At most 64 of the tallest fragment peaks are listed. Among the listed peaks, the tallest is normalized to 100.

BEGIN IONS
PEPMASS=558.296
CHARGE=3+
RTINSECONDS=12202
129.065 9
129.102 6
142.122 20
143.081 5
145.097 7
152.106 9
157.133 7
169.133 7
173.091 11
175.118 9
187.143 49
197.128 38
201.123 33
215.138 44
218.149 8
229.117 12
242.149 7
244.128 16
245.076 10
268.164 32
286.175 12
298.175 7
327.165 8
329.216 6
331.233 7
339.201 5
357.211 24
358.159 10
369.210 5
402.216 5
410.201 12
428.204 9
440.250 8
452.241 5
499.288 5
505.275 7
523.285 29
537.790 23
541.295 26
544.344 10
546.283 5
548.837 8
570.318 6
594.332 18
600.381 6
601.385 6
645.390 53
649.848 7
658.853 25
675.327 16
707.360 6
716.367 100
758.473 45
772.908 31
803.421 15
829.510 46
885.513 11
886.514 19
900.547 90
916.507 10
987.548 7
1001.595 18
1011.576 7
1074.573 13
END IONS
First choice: GAIDQ(deam)LSALKEEIER
ID confidence: almost certain
Modifications: deamidation on Q5; Monoisotopic mass: 1671.8679 Da; Order not shown by the fragments: G1-A2, E12-E14
Ions assigned:
m/z 129.065: b2+
m/z 175.118: y1+
m/z 242.149: b3+
m/z 358.159: internal IDQ(deam)
m/z 402.216: y6++
m/z 537.790: y9++
m/z 546.283: y4+
m/z 594.332: y10++
m/z 649.848: y11-H2O++
m/z 658.853: y11++
m/z 675.327: y5+
m/z 707.360: y12-H2O++
m/z 716.367: y12++
m/z 772.908: y13++
m/z 803.421: y6+
m/z 916.507: y7+
m/z 987.548: y8+
m/z 1074.573: y9+

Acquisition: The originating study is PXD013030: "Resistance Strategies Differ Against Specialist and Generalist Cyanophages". The sample: organism: Synechococcus; treatment: cyanophage infection. Cleaved with trypsin. Measured on Q Exactive (HCD).